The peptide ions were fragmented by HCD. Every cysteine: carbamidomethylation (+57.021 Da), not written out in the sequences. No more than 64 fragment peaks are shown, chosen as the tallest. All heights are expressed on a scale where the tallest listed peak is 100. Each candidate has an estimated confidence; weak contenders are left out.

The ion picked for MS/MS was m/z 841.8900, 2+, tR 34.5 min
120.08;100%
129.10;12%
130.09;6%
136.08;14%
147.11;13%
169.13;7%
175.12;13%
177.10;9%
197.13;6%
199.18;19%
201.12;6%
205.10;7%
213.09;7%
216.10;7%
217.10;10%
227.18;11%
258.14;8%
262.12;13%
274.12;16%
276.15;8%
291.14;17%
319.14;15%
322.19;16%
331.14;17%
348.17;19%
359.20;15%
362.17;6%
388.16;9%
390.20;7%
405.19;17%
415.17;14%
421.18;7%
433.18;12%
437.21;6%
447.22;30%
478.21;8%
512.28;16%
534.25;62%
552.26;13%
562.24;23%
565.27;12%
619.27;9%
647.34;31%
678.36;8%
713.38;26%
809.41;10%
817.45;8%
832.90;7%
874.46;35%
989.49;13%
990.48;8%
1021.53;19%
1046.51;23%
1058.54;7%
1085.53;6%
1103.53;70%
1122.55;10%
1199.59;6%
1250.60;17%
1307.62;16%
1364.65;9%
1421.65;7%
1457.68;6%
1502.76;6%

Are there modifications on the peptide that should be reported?
No, none to report.

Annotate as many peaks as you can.
imm(F): 120.08
y1-H2O: 129.10
y1-NH3: 130.09
y1: 147.11
int. GF-CO: 177.10
int. LL-CO: 199.18
int. LS: 201.12
int. GF: 205.10
int. LL: 227.18
y2-H2O: 258.14
b3: 262.12
y2: 276.15
a4: 291.14
b4: 319.14
y3: 390.20
a6: 405.19
b6-H2O: 415.17
b6: 433.18
y4: 447.22
y5: 534.25
b7-H2O: 562.24
b8-H2O: 619.27
y6: 647.34
y8: 817.45
y9: 874.46
y10: 989.49
y11: 1046.51
y12-H2O: 1085.53
y12: 1103.53
y13: 1250.60
y14: 1307.62
y15: 1364.65
y16: 1421.65

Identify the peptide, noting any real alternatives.
- GGFGGGFGGDGGLLSGNEK	0.99

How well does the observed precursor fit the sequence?
Against the calculated m/z of 841.8921, the error is -2.5 ppm.

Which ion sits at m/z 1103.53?
That's y12 at m/z 1103.53, in other words the last 12 residues (GGDGGLLSGNEK), charge 1+.